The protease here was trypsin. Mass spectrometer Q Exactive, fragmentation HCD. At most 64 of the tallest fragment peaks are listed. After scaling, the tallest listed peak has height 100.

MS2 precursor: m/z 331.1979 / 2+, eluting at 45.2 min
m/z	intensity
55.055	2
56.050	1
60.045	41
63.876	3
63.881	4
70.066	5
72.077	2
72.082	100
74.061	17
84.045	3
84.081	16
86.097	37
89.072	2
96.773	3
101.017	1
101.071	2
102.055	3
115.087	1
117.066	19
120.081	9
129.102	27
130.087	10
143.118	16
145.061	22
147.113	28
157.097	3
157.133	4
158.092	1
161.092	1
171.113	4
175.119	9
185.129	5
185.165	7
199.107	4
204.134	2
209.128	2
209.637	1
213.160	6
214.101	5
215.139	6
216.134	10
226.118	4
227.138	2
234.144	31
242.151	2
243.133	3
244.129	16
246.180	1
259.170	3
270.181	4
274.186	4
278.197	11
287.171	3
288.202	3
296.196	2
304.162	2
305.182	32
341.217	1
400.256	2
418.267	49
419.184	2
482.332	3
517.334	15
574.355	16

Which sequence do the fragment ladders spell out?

The 2+ precursor at m/z 331.1979 corresponds to a neutral mass of 660.381 Da.

y-ion ladder, read starting at the C-terminus, from H2O plus a proton (19.018):
y1 147.113: +128.095 = K
y2 234.144: +87.031 = S
y3 305.182: +71.038 = A
y4 418.267: +113.085 = L/I
y5 517.334: +99.067 = V
y6 574.355: +57.021 = G
Remainder from the last y ion to MH+: 87.03 = S

The b ions, taken from the N-terminus, build up from a proton (1.007):
b2 145.061: +144.054 = a gap that fits G + S (order open)
b3 244.129: +99.068 = V

The sequence assigned to this spectrum is SGVLASK, and its computed mass is 660.381 Da. The masses do not tell L from I, so that choice is not read from the ladders.

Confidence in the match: high, 99%
Peak assignments: 147.113 -> y1; 234.144 -> y2; 305.182 -> y3; 418.267 -> y4; 209.637 -> y4^2; 517.334 -> y5; 259.170 -> y5^2; 574.355 -> y6; 145.061 -> b2; 244.129 -> b3; 129.102 -> y1-H2O; 130.087 -> y1-NH3; 287.171 -> y3-H2O; 400.256 -> y4-H2O; 226.118 -> b3-H2O; 60.045 -> a1; 117.066 -> a2; 216.134 -> a3; 157.097 -> GV internal; 157.133 -> LA-CO internal; 185.129 -> LA internal; 185.165 -> VL-CO internal; 213.160 -> VL internal; 270.181 -> GVL internal; 341.217 -> GVLA internal; 72.082 -> imm(V); 84.081 -> imm(K-NH3); 86.097 -> imm(L/I)